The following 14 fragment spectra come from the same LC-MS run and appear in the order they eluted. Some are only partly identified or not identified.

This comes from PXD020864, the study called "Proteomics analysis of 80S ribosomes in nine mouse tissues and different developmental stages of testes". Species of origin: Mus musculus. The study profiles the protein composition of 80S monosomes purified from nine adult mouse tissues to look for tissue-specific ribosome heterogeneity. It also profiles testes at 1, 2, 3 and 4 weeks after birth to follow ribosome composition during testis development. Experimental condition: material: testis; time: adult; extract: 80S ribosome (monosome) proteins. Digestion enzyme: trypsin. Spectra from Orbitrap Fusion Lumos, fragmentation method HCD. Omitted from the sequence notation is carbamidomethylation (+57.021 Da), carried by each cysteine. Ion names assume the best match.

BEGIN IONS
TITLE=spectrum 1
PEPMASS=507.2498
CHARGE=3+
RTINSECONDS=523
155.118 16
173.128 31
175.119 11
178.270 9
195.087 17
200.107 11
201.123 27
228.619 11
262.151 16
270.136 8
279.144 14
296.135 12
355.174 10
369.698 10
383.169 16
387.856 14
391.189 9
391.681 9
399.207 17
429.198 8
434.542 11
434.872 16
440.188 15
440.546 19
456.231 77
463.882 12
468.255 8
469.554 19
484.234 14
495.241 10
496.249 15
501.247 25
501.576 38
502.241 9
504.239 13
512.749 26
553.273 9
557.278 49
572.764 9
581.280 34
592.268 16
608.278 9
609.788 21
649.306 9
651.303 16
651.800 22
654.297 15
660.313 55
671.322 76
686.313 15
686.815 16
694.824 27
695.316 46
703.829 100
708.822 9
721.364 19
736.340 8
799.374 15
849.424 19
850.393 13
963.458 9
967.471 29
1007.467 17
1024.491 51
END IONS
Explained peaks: [(175.119, "y1"), (262.151, "y2"), (399.207, "y3"), (200.107, "y3²⁺"), (456.231, "y4"), (228.619, "y4²⁺"), (557.278, "y5"), (279.144, "y5²⁺"), (671.322, "y6"), (799.374, "y7"), (967.471, "y9"), (484.234, "y9²⁺"), (1024.491, "y10"), (512.749, "y10²⁺"), (581.280, "y11²⁺"), (609.788, "y12²⁺"), (660.313, "y13²⁺"), (440.546, "y13³⁺"), (703.829, "y14²⁺"), (469.554, "y14³⁺"), (201.123, "b2"), (496.249, "b5"), (553.273, "b6"), (721.364, "b8"), (849.424, "b9"), (963.458, "b10"), (270.136, "y5-H2O²⁺"), (654.297, "y6-NH3"), (391.189, "y7-H2O²⁺"), (391.681, "y7-NH3²⁺"), (1007.467, "y10-NH3"), (504.239, "y10-NH3²⁺"), (572.764, "y11-NH3²⁺"), (651.303, "y13-H2O²⁺"), (651.800, "y13-NH3²⁺"), (694.824, "y14-H2O²⁺"), (695.316, "y14-NH3²⁺"), (173.128, "a2"), (468.255, "a5"), (501.247, "p-H2O³⁺"), (501.576, "p-NH3³⁺"), (195.087, "internal GH"), (296.135, "internal TGH"), (383.169, "internal STGH")]
Best candidate: LSTGHGPAQNTGHSR (prob. 99%)

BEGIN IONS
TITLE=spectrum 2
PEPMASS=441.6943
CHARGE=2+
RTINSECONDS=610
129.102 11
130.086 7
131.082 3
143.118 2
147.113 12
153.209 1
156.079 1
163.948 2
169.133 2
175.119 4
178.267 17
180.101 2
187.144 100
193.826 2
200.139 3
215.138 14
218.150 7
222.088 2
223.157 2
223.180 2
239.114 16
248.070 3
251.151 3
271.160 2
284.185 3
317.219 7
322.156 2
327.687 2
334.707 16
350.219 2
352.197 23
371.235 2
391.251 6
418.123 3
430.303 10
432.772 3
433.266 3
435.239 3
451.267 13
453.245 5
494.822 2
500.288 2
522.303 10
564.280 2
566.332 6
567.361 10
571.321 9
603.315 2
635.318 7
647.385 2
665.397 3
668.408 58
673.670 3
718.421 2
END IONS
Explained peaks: [(175.119, "y1"), (322.156, "y2"), (435.239, "y3"), (564.280, "y4"), (635.318, "y5"), (248.070, "b2"), (571.321, "y5-CH4SO")]
Best candidate: SCAEIM(+15.99)R (prob. 90%)

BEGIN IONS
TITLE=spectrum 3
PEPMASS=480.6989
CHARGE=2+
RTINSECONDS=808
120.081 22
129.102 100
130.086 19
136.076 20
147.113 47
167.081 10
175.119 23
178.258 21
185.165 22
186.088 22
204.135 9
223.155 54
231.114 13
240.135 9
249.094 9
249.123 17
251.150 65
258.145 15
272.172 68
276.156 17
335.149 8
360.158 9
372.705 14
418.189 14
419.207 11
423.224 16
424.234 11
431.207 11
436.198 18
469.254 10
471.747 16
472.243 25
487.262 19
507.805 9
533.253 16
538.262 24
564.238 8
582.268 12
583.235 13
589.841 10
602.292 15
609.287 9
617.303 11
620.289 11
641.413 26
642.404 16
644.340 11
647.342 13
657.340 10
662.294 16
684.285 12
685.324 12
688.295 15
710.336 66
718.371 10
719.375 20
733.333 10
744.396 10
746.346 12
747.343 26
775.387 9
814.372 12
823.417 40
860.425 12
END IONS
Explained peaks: [(175.119, "y1"), (335.149, "y2"), (436.198, "y3"), (583.235, "y4"), (684.285, "y5"), (418.189, "y3-H2O"), (360.158, "b3-H2O"), (249.123, "a2"), (120.081, "imm F")]
Best candidate: EFTM(+15.99)TCR (prob. 90%)
Likely also present: HLTGEFEK, charge 2, m/z 480.74; its peaks: y1 147.113, b2 251.150, y2 276.156, y3 423.224, b5 538.262, y5 609.287, y6 710.336, b7 814.372, y7 823.417

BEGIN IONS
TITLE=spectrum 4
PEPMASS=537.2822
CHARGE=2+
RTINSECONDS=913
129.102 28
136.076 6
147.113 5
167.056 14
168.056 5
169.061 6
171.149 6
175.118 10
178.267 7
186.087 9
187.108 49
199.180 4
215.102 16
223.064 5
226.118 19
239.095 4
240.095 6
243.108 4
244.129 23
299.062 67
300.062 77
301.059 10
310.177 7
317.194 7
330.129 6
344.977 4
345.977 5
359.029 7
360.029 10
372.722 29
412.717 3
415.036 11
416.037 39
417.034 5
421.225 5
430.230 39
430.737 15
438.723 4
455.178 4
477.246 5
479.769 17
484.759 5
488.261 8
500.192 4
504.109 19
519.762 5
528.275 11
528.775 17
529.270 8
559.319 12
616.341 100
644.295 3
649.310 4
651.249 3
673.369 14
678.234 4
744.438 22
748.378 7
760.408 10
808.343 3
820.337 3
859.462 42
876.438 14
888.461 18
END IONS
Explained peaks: [(175.118, "y1"), (317.194, "y3"), (559.319, "y5"), (616.341, "y6"), (744.438, "y7"), (372.722, "y7²⁺"), (859.462, "y8"), (479.769, "y9²⁺"), (215.102, "b2"), (330.129, "b3"), (421.225, "y8-H2O²⁺"), (187.108, "a2"), (528.275, "p-H2O²⁺"), (528.775, "p-NH3²⁺"), (244.129, "internal DK")]
Best candidate: DVDKGELAAR (prob. 99%)

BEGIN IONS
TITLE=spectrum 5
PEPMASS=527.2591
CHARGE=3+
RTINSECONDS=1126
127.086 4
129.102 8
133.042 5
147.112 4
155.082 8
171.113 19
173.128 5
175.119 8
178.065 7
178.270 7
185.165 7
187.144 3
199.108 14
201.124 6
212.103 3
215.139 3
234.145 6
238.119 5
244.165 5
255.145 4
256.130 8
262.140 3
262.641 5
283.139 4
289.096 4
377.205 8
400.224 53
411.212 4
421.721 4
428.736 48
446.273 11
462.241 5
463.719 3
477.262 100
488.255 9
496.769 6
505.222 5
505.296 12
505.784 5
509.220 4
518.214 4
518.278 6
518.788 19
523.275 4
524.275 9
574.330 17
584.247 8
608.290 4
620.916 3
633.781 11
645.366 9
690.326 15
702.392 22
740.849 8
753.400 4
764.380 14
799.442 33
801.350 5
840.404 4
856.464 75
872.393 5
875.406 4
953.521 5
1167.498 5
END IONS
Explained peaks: [(147.112, "y1"), (234.145, "y2"), (1167.498, "y10"), (584.247, "y10²⁺"), (633.781, "y11²⁺"), (690.326, "y12²⁺"), (740.849, "y13²⁺"), (201.124, "b2"), (129.102, "y1-H2O"), (173.128, "a2"), (133.042, "imm C(cam)")]
Best candidate: VTLVDSCKDQAESK (prob. 90%)
Likely also present: TPGPGAQSALR, charge 2, m/z 527.78; its peaks: y1 175.119, b2 199.108, b3 256.130, y4 446.273, y5 574.330, y6 645.366, y7 702.392, y8 799.442, y9 856.464, y10 953.521

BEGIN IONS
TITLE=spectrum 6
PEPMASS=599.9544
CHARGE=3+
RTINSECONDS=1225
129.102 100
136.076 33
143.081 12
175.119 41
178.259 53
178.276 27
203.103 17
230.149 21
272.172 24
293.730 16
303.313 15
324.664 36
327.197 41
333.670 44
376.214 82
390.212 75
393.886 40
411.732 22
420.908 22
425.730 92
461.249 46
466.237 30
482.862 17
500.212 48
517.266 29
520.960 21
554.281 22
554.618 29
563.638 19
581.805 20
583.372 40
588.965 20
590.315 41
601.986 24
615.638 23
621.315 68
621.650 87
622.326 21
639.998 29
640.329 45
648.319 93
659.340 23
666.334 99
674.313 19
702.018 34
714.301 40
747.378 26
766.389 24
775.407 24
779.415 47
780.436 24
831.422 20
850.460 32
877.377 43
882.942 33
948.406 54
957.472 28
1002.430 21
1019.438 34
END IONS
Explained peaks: [(500.212, "y4"), (714.301, "y6"), (877.377, "y7"), (948.406, "y8"), (1019.438, "y9"), (666.334, "b6"), (333.670, "b6²⁺"), (779.415, "b7"), (390.212, "b7²⁺"), (850.460, "b8"), (425.730, "b8²⁺"), (461.249, "b9²⁺"), (1002.430, "y9-NH3"), (648.319, "b6-H2O"), (324.664, "b6-H2O²⁺"), (136.076, "imm Y")]
Best candidate: HRSPSTIAAYDVHNTE (prob. 90%)

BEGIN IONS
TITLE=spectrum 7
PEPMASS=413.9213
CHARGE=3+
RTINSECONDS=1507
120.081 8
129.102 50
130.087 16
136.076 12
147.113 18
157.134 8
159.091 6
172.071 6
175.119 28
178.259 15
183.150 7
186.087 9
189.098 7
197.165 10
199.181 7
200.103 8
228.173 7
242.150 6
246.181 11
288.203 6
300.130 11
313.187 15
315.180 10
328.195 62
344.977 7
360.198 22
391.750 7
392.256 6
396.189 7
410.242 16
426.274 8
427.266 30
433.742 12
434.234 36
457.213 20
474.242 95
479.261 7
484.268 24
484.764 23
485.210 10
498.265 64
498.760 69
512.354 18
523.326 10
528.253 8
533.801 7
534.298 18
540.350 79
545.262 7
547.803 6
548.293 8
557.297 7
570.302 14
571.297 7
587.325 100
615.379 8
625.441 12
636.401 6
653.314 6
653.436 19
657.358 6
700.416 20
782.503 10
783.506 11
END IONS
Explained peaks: [(175.119, "y1"), (360.198, "y3"), (474.242, "y4"), (587.325, "y5"), (700.416, "y6"), (228.173, "b2"), (427.266, "b4"), (540.350, "b5"), (653.436, "b6"), (457.213, "y4-NH3"), (570.302, "y5-NH3"), (410.242, "b4-NH3"), (523.326, "b5-NH3"), (636.401, "b6-NH3"), (512.354, "a5"), (625.441, "a6"), (300.130, "internal NGQ"), (313.187, "internal AQI"), (426.274, "internal AQIL")]
Best candidate: KVAQILLNGQR (prob. 99%)

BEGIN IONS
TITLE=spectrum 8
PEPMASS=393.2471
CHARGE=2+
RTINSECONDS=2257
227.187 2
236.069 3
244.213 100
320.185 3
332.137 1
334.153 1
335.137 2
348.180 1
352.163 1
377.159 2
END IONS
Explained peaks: nothing assigned
Best candidate: SLPSIIR (prob. 30%) or SLPSILR (prob. 30%) or something else (prob. 40%)

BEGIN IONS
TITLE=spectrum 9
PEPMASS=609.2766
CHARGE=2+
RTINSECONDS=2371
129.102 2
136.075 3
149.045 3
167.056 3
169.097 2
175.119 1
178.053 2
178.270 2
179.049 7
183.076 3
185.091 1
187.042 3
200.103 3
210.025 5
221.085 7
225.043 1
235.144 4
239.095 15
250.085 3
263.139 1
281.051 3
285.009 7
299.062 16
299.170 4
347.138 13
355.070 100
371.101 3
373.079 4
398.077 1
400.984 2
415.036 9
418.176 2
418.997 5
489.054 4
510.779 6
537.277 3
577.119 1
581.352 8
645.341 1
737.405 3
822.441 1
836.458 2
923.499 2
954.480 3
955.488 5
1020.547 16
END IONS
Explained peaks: [(179.049, "y1"), (250.085, "y2"), (347.138, "y3"), (418.176, "y4"), (299.170, "b3")]
Best candidate: GLQVEGSEAPAC (prob. 90%)

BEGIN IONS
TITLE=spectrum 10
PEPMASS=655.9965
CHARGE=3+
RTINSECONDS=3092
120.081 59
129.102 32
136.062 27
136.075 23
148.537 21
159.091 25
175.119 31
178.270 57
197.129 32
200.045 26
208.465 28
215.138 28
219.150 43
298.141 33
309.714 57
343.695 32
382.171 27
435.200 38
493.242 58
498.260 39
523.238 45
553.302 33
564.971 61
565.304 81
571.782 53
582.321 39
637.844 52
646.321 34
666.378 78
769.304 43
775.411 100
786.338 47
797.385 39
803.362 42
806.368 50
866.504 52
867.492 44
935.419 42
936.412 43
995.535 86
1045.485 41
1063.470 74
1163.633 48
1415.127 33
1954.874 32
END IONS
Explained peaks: [(553.302, "y5"), (666.378, "y6"), (866.504, "y8"), (995.535, "y9"), (1163.633, "y11"), (582.321, "y11²⁺"), (803.362, "b7"), (129.102, "y1-H2O"), (637.844, "y12-NH3²⁺"), (786.338, "b7-NH3"), (298.141, "internal PAE"), (498.260, "internal PAESL"), (120.081, "imm F")]
Best candidate: QSDKESQPAESLLFATSK (prob. 90%)

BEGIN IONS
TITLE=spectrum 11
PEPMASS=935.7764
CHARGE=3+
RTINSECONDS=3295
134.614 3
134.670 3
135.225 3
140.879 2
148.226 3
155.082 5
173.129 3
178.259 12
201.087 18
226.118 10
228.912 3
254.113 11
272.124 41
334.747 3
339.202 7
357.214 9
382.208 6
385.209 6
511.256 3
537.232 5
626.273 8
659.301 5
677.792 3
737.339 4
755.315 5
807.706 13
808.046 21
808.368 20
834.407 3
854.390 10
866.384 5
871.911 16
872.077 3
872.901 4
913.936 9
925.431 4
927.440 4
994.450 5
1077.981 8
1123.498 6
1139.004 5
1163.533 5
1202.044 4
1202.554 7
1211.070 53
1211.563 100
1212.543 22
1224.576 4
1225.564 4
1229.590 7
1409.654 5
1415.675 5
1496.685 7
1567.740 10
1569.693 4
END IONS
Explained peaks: [(537.232, "y4"), (737.339, "y6"), (866.384, "y7"), (994.450, "y8"), (1123.498, "y9"), (1409.654, "y12"), (1496.685, "y13"), (1567.740, "y14"), (1211.070, "y22²⁺"), (201.087, "b2"), (272.124, "b3"), (385.209, "b4"), (1202.044, "y22-H2O²⁺"), (1202.554, "y22-NH3²⁺"), (254.113, "b3-H2O"), (357.214, "a4"), (339.202, "internal AIPG"), (382.208, "internal PGLN"), (626.273, "internal PGLNED"), (1211.563, "y22²⁺ 13C")]
Best candidate: EAAIPGLNEDEVASGKTEQESLCTEK (prob. 90%)

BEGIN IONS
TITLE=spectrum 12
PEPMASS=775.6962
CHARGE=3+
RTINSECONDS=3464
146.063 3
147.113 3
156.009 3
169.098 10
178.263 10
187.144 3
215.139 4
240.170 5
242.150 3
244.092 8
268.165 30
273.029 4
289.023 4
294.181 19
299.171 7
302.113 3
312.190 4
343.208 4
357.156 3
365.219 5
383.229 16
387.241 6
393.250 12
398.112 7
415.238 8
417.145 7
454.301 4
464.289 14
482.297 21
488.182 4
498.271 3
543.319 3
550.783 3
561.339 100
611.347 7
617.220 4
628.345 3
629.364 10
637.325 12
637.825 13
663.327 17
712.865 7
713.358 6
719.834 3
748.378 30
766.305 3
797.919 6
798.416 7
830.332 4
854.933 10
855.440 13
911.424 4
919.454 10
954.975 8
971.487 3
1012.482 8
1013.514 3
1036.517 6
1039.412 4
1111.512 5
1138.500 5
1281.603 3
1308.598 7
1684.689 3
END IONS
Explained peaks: [(343.208, "y3"), (663.327, "y12²⁺"), (712.865, "y13²⁺"), (748.378, "y14²⁺"), (797.919, "y15²⁺"), (854.933, "y16²⁺"), (919.454, "y17²⁺"), (954.975, "y18²⁺"), (1012.482, "y19²⁺"), (302.113, "b2"), (417.145, "b3"), (488.182, "b4"), (617.220, "b5"), (830.332, "b7"), (1308.598, "y12-NH3"), (146.063, "a1"), (268.165, "internal AVP"), (798.416, "y15²⁺ 13C"), (855.440, "y16²⁺ 13C")]
Best candidate: (+42.01)-MQDAENVAVPEAAEERAEPAR (prob. 90%)

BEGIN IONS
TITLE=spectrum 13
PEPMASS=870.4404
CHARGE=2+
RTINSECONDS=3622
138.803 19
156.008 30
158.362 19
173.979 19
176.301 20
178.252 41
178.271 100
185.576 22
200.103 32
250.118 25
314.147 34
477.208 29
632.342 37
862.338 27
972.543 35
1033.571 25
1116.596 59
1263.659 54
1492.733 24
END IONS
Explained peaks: [(632.342, "y6"), (972.543, "y9"), (1116.596, "y11"), (1263.659, "y12"), (200.103, "b2"), (314.147, "b3"), (477.208, "b4")]
Best candidate: AQNYFGSINISNANVK (prob. 90%)

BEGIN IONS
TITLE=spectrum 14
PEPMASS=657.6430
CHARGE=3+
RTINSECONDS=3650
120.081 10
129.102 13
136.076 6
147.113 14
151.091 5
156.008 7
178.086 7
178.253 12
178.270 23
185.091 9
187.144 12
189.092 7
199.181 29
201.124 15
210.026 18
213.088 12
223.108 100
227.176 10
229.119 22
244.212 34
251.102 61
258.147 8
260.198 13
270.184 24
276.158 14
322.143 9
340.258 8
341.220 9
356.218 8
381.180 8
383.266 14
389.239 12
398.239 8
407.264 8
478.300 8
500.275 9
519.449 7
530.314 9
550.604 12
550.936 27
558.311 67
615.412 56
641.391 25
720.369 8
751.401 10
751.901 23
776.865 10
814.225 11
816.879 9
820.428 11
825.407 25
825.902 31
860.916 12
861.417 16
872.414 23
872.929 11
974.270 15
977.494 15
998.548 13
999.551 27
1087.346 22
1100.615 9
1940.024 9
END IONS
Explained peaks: [(147.113, "y1"), (260.198, "y2"), (407.264, "y3"), (478.300, "y4"), (776.865, "y13²⁺"), (825.407, "y14²⁺"), (550.604, "y14³⁺"), (860.916, "y15²⁺"), (251.102, "b2"), (322.143, "b3"), (129.102, "y1-H2O"), (816.879, "y14-NH3²⁺"), (223.108, "a2"), (120.081, "imm F"), (136.076, "imm Y"), (825.902, "y14²⁺ 13C"), (861.417, "y15²⁺ 13C")]
Best candidate: SYAPDNEDDMNKLAFLK (prob. 90%)